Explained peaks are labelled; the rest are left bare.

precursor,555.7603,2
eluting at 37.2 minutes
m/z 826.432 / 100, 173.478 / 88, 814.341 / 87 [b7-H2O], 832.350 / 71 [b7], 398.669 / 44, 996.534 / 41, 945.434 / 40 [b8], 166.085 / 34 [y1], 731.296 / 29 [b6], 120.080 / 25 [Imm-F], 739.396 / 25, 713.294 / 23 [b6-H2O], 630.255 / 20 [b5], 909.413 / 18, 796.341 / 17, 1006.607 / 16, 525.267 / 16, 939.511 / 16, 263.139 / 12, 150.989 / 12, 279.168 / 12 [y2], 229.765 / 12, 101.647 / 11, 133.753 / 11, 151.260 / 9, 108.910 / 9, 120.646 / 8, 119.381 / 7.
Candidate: KC(cam)DPETTLF
Confidence in the match: 0.98
Mods: carbamidomethylation on C2
Elemental formula: C48H75N11O17S
Matched intensity: 42%
From protein: Glucose-6-phosphate isomerase (pgi1, B6JWR1)
Location: 203-211
Protein's organism: Schizosaccharomyces japonicus
Observed mass: 1109.506 Da
Cleavage: one end was not made by the enzyme
Order not shown by the fragments: K1-E5

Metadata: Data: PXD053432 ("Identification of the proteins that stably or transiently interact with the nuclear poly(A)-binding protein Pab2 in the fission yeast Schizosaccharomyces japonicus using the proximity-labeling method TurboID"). Origin (species): Schizosaccharomyces japonicus. Cells lysed in RIPA buffer; biotinylated proteins captured on streptavidin beads, trypsin-digested, desalted on SOLAµ plates; label-free nanoLC-MS/MS (Easy-nLC 1200, 60-min C18 gradient) on Orbitrap Fusion; MaxQuant search. Sample conditions: material: vegetative cells; genotype: parental strain (untagged); treatment: no bait (parental control); extract: streptavidin enrichment of biotinylated proteins. For digestion, trypsin was used. Acquired on Orbitrap Fusion with HCD.